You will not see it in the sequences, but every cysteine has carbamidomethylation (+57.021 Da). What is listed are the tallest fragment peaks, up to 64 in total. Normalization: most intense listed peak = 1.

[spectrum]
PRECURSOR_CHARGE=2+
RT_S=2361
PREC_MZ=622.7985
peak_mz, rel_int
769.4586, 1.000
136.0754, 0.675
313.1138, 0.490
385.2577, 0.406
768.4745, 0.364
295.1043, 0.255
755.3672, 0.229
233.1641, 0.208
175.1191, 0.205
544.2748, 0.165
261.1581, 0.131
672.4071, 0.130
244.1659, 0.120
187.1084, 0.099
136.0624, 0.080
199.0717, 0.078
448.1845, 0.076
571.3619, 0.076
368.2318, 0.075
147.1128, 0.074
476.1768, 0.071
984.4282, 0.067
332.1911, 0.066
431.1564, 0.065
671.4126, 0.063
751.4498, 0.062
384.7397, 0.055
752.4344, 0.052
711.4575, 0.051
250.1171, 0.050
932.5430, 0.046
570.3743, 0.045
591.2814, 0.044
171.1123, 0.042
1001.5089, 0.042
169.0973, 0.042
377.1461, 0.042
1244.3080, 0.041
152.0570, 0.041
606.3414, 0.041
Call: LFNDPNPDAGGK (confidence 99%)
Modifications: none; Formula: C54H81N15O19; Theoretical neutral mass: 1243.5833 Da; Mass error: -0.7 ppm; Matched intensity: 17%; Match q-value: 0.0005; Source protein: Glutamine--tRNA ligase (glnS, Q1LQ72); Protein positions: 506-517; Species: Cupriavidus metallidurans
Peak identities: 755.3672 = y8; 233.1641 = a2; 544.2748 = y6; 261.1581 = b2; 187.1084 = y2-NH3; 147.1128 = y1; 984.4282 = b9; 332.1911 = y4

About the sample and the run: The sample material stems from Cupriavidus metallidurans CH34. Proteolytic enzyme: trypsin. Fragmentation was carried out by HCD, with Orbitrap Exploris 480 as the instrument.